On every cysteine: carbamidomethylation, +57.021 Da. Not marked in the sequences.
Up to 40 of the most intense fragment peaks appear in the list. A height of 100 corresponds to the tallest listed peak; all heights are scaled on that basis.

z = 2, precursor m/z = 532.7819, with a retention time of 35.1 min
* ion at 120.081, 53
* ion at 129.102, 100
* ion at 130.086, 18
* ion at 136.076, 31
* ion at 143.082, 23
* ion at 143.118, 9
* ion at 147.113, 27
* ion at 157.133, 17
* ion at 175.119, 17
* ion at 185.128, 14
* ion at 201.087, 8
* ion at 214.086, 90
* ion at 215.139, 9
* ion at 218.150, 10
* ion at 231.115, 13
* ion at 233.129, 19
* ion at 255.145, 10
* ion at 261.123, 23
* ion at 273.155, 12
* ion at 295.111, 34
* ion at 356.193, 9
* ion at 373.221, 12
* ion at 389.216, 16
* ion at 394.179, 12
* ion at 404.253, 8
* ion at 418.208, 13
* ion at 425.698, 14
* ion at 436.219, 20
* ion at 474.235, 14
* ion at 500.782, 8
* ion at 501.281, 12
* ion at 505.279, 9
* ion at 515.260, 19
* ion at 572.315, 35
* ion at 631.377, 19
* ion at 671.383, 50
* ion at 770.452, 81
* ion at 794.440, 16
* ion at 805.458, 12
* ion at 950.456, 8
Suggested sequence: FM(ox)VVAQPTR (0.99)
Mods: oxidation on M2 | Elemental formula: C47H77N13O13S | Theoretical neutral mass: 1063.5485 Da | Precursor mass error: +0.7 ppm | Matched intensity: 35% | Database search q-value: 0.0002 | Protein match: ATPase component of uncharacterized ABC-type transporter (Ferpe_0005, H9U9H5) | Position in protein: 441-449 | Observed mass: 1063.549 Da
Peak assignments: 770.452 is y7+, 120.081 is Imm-F, 671.383 is y6+, 572.315 is y5+, 295.111 is b2+, 175.119 is y1+, 373.221 is y3+, 501.281 is y4+, 394.179 is b3+, 356.193 is y3-NH3+, 500.782 is precursor-CH4SO++

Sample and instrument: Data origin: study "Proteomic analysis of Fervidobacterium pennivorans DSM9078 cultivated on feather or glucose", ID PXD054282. This one is from Fervidobacterium pennivorans DSM 9078. Experimental condition: strain: DSM 9078; genome: CP003260. For digestion, trypsin was used. The mass spectrometer was Orbitrap Exploris 480.